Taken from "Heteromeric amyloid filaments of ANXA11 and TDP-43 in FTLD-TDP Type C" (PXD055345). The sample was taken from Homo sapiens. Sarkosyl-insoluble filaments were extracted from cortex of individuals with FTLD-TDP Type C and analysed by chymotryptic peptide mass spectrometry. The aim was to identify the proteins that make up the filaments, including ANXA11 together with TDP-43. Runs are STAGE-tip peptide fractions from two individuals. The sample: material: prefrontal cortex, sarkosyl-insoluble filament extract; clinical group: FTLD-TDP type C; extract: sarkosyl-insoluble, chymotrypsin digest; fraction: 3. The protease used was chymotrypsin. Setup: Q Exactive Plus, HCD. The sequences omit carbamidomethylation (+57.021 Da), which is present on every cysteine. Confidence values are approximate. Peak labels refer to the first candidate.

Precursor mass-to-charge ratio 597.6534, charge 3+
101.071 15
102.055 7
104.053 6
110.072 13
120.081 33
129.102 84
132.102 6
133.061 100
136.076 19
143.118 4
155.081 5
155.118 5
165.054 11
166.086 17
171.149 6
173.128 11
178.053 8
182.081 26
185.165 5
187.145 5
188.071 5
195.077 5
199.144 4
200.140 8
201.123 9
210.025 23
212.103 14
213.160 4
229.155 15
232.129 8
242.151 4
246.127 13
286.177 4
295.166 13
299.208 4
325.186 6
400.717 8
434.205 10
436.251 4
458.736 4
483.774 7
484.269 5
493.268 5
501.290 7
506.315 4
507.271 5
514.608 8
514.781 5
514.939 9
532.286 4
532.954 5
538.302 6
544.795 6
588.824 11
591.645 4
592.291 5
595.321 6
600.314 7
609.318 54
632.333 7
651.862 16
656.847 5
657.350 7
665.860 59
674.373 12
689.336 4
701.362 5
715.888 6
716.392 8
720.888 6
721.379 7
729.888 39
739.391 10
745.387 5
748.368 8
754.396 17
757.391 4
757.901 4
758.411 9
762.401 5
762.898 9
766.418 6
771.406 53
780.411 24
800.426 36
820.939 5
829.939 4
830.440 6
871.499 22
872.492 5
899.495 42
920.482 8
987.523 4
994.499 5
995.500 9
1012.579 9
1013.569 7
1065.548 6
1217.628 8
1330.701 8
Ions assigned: y1 +N 133.061, y2 +V 232.129, b3 +KGL 299.208, b9^2+ 544.795, b10 +E 1217.628, b10^2+ 609.318, b11 +I 1330.701, b11^2+ 665.860, b12^2+ +Q 729.888, b13^2+ +T 780.411, b14^2+ +V 829.939, b5-H2O 538.302, b10-H2O^2+ 600.314, b11-H2O^2+ 656.847, b11-NH3^2+ 657.350, b12-H2O^2+ 720.888, b12-NH3^2+ 721.379, b13-H2O^2+ 771.406, b14-H2O^2+ 820.939, precursor-H2O^3+ 591.645, imm. Q 101.071, imm. E 102.055, imm. F 120.081, b14^2+ M+1 830.440
Match: KGLQERFQTEIQTVN, probability 99%
Modifications: none | Theoretical neutral mass: 1789.9323 Da | Intensity explained: 38% | Bonds covered: 7 of 14 | Protein: Aspartate--tRNA ligase, cytoplasmic (DARS1, P14868) | Location: 315-329 | Species: Homo sapiens | Measured neutral mass: 1789.938 Da | Cleavage: one end was not made by the enzyme